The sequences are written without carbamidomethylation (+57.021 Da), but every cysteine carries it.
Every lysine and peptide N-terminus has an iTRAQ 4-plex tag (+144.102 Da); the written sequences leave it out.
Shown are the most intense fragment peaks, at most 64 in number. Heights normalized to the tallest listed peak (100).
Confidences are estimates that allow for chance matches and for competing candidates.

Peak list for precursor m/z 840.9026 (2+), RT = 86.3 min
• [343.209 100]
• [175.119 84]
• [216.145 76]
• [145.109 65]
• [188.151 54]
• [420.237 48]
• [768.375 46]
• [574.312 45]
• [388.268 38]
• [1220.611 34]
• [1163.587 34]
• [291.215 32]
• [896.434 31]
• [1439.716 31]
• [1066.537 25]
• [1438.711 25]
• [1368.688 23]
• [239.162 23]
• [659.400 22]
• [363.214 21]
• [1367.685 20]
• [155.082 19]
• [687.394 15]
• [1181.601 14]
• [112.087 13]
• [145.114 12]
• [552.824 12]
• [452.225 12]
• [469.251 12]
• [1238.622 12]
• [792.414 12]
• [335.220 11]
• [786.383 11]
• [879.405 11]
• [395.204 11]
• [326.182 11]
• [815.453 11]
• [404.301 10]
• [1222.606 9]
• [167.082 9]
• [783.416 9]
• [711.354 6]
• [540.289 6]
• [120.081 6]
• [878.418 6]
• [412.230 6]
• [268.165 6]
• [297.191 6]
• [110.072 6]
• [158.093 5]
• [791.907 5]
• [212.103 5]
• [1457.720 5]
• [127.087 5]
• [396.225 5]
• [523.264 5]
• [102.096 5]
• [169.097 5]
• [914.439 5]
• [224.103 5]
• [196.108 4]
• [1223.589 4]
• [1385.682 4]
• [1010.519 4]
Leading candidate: AFGPGLQGGNAGS(ph)PAR (prob. 99%)
Modified residues: phosphorylation on S13 | Chemical formula: C66[13C]3H110N22[15N]O24P | Monoisotopic mass: 1679.7903 Da | Share of listed intensity explained: 72% | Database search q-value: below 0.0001 | Protein: Filamin-A (Flna, Q8BTM8) | Measured neutral mass: 1679.791 Da | Residues the ladder does not order: P4-G5, G8-S13, P14-A15
Peak assignments:
immonium R-17 112.087
immonium F 120.081
internal-GP-28 127.087
whole tag 145.109
internal-GP 155.082
y1-17 158.093
internal-PA 169.097
y1 175.119
a1 188.151
internal-GPG 212.103
b1 216.145
internal-PGL 268.165
y3-17 326.182
a2 335.220
y3 343.209
b2 363.214
internal-PGLQ 396.225
y4-98 412.230
b3 420.237
y5-98 469.251
y6-98 540.289
b5 574.312
a6 659.400
b6 687.394
y8-98 711.354
y9-98 768.375
precursor-98^2+ 791.907
b7 815.453
y10-98 896.434
y12-98 1066.537
y13-98 1163.587
y14-98 1220.611
y15-98 1367.685
y15-98 M+1 1368.688

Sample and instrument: Sample source (organism): Mus musculus. Conditions of this sample: material: primary astrocytes; extract: singly phosphorylated peptides; fraction: 2. Proteins were proteolysed with trypsin. Tandem mass spectra were obtained on Q Exactive.